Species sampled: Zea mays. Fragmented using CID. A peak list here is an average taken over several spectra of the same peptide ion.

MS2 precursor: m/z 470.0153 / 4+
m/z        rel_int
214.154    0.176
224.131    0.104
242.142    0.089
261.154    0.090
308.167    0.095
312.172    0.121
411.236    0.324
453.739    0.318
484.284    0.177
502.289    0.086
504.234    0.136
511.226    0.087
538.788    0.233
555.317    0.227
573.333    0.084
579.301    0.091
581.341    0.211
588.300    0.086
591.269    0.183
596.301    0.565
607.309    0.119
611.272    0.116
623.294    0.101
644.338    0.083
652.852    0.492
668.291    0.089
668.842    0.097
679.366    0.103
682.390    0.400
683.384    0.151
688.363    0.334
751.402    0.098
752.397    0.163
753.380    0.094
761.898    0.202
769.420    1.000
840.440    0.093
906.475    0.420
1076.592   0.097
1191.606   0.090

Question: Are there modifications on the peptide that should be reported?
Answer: No modification to report.

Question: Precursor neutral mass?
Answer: The m/z less the proton mass (1.00728), all multiplied by 4, is 1876.032 Da.

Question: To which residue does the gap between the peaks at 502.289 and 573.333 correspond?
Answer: A difference of 71.044 is observed; it matches alanine (A), residue mass 71.037.

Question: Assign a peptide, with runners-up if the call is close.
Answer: QLLFALDGLHSTGIVHR
Confidence: 0.99

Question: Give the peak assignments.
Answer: 214.154 is a2, 224.131 is b2-H2O, 242.142 is b2, 261.154 is int. LF, 308.167 is int. GLH, 312.172 is y2, 411.236 is y3, 453.739 is y8++, 484.284 is b4-H2O, 502.289 is b4, 538.788 is y10++, 555.317 is b5-H2O, 573.333 is b5, 581.341 is y5, 596.301 is y11++, 644.338 is y12-NH3++, 652.852 is y12++, 668.842 is b13-NH3++, 679.366 is y13-H2O++, 682.390 is y6, 683.384 is y6 13C, 688.363 is y13++, 751.402 is y7-H2O, 752.397 is y7-NH3, 753.380 is y14-NH3++, 761.898 is y14++, 769.420 is y7, 840.440 is b8-H2O, 906.475 is y8, 1076.592 is y10, 1191.606 is y11